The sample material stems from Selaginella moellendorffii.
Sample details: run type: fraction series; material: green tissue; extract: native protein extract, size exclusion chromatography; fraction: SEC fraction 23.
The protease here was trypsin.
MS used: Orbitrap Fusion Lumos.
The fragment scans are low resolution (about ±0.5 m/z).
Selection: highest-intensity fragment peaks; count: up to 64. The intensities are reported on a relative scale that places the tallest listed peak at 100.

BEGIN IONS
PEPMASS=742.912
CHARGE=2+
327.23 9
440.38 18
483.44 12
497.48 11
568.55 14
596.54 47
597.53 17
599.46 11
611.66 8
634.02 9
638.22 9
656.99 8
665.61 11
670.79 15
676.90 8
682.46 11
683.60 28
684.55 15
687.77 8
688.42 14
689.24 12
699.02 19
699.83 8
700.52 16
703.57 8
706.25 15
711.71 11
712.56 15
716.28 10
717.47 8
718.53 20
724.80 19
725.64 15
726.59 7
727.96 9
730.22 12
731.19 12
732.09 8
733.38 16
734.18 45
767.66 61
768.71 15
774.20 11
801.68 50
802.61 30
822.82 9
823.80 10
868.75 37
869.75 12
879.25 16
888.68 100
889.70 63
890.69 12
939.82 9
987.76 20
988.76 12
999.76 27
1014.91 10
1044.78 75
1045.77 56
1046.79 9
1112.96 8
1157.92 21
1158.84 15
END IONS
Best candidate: TVGDLMTPSPLVVR
Chance of being right: 0.50
Competing matches: other (0.50)
Observed mass: 1483.809 Da
Peak labels: 767.66 is y7 | 734.18 is precursor-H2O++ | 868.75 is y8 | 999.76 is y9 | 718.53 is b7 | 700.52 is b7-H2O | 768.71 is y7 13C | 869.75 is y8 13C | 599.46 is b6-H2O